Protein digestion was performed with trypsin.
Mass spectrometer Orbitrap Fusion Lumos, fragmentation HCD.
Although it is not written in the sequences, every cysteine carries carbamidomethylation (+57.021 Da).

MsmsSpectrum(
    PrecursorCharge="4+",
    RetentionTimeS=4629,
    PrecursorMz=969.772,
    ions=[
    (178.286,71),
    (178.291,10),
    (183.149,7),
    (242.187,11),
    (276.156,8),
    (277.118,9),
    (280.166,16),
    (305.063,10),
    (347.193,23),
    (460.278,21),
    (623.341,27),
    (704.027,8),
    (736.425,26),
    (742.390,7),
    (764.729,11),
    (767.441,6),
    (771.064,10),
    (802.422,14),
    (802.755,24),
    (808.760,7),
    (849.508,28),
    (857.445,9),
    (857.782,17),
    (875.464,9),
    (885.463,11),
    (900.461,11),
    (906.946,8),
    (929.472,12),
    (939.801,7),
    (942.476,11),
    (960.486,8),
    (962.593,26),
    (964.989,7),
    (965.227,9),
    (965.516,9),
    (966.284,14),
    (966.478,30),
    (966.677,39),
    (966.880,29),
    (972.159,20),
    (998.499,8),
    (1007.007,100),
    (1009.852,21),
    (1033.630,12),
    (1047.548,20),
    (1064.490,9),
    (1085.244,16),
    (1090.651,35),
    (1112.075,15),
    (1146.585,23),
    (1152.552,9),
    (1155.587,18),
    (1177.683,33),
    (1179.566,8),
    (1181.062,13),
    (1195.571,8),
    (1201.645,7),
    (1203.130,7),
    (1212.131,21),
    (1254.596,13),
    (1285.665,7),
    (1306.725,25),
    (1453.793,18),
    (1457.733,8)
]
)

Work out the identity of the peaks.
276.156  y2
347.193  y3
460.278  y4
623.341  y5
736.425  y6
849.508  y7
962.593  y8
1033.630  y9
1090.651  y10
1177.683  y11
1306.725  y12
1453.793  y13
767.441  b7
885.463  b17^2+
1007.007  b20^2+
704.027  b21^3+
1112.075  b22^2+
1155.587  b23^2+
1212.131  b24^2+
1285.665  b25^2+
857.445  b25^3+
900.461  b26^3+
929.472  b27^3+
1457.733  b29^2+
972.159  b29^3+
1009.852  b30^3+
1047.548  b31^3+
1085.244  b32^3+
280.166  b3-H2O
998.499  b20-NH3^2+
1146.585  b23-H2O^2+
1203.130  b24-H2O^2+
965.516  precursor-NH3^4+
242.187  internal KI
277.118  internal FE
857.782  b25^3+ isotope

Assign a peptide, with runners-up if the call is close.
ISPNNKIPAIVDHSPADGGEPLSLFESGAILLYLAEK (0.99)

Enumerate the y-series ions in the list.
y2, y3, y4, y5, y6, y7, y8, y9, y10, y11, y12 and y13.

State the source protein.
Disulfide-bond oxidoreductase YfcG (yfcG, P77526), residues 46 to 82.

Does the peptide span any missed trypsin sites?
The sequence shows 1: after K6.